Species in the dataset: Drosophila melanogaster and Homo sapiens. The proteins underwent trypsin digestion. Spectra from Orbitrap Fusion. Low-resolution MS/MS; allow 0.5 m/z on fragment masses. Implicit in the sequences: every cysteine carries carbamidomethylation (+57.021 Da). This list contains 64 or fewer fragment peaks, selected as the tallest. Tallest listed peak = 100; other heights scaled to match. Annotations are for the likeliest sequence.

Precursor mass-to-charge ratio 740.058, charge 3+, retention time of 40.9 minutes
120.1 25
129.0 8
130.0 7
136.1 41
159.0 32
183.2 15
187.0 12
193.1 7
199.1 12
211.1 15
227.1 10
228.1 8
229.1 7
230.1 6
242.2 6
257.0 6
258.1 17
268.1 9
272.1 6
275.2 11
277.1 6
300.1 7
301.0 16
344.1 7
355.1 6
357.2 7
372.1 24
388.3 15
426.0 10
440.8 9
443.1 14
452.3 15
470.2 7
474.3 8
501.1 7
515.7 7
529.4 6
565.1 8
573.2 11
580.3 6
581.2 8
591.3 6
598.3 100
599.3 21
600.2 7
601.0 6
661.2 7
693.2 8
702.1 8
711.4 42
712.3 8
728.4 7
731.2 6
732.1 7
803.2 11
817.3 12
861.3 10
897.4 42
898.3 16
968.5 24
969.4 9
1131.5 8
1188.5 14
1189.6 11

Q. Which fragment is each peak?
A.
120.1	imm(F)
129.0	y1-H2O+
136.1	imm(Y)
159.0	imm(W)
187.0	b2+
257.0	y2-H2O+
258.1	y2-NH3+
275.2	y2+
301.0	b3+
344.1	a4+
355.1	b4-NH3+
372.1	b4+
388.3	y3+
426.0	b5-NH3+
443.1	b5+
501.1	y4+
515.7	b10++
573.2	b6-NH3+
580.3	y5-H2O+
581.2	y5-NH3+
598.3	y5+
599.3	y5+ 13C
661.2	b13++
711.4	y6+
712.3	y6+ 13C
803.2	b8-NH3+
897.4	y7+
898.3	y7+ 13C
968.5	y8+
969.4	y8+ 13C
1131.5	y9+
1188.5	y10+
1189.6	y10+ 13C

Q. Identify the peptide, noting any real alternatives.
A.
- DANAAFETPIGYAWLPLLQK 0.99

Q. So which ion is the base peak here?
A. m/z 598.3 is identified as y5+, representing the last 5 residues (PLLQK), charge 1+.

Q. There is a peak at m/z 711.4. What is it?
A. The ion y6+ gives the peak at m/z 711.4; it corresponds to the last 6 residues (LPLLQK), charge 1+.

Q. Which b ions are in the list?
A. b2, b3, b4, b5, b10 and b13.

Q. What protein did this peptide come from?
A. Zizimin, isoform K (Ziz, M9PCG3, Drosophila melanogaster), residues 898 to 917.